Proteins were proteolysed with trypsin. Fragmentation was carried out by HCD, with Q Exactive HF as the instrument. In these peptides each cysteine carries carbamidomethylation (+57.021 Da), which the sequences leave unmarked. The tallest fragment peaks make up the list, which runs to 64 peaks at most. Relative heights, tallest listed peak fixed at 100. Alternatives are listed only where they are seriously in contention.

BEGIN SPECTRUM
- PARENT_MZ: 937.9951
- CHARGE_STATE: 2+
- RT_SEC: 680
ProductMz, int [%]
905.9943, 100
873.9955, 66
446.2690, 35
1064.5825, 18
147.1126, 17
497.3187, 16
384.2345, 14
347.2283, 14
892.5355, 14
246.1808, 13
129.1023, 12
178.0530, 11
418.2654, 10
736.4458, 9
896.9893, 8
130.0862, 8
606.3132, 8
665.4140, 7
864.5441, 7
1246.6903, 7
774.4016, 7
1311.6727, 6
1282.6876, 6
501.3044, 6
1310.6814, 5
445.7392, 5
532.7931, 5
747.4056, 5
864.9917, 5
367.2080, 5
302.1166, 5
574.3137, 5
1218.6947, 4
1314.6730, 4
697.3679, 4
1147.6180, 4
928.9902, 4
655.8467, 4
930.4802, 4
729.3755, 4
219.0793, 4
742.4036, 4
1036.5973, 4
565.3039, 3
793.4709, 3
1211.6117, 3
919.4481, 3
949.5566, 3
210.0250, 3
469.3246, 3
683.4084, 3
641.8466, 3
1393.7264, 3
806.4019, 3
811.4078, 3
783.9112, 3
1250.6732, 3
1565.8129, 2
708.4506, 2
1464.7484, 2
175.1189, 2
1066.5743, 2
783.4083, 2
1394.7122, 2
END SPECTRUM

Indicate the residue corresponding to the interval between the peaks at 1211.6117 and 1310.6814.
The spacing comes out at 99.0697. That corresponds to valine (V), residue mass 99.0684.

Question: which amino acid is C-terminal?
K, lysine.

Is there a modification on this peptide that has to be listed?
Yes, the peptide bears oxidation on M12 and oxidation on M14.

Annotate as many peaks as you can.
- 147.1126: y1
- 246.1808: y2
- 347.2283: y3
- 418.2654: y4
- 565.3039: y5
- 811.4078: y7
- 384.2345: b3
- 497.3187: b4
- 665.4140: b6
- 736.4458: b7
- 793.4709: b8
- 892.5355: b9
- 949.5566: b10
- 1064.5825: b11
- 532.7931: b11++
- 1211.6117: b12
- 606.3132: b12++
- 1310.6814: b13
- 655.8467: b13++
- 129.1023: y1-H2O
- 130.0862: y1-NH3
- 501.3044: y5-CH4SO
- 747.4056: y7-CH4SO
- 919.4481: y9-CH4SO
- 1314.6730: y14-CH4SO
- 367.2080: b3-NH3
- 1147.6180: b12-CH4SO
- 1246.6903: b13-CH4SO
- 1393.7264: b14-CH4SO
- 1565.8129: b16-CH4SO
- 806.4019: b16-H2O++
- 469.3246: a4
- 708.4506: a7
- 864.5441: a9
- 1282.6876: a13
- 905.9943: prec-CH4SO++
- 928.9902: prec-H2O++

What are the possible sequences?
1) LNRLPAAGVGDM[Oxidation]VM[Oxidation]ATVK (very high, 99%)

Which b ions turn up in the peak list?
b3, b4, b6, b7, b8, b9, b10, b11, b12 and b13.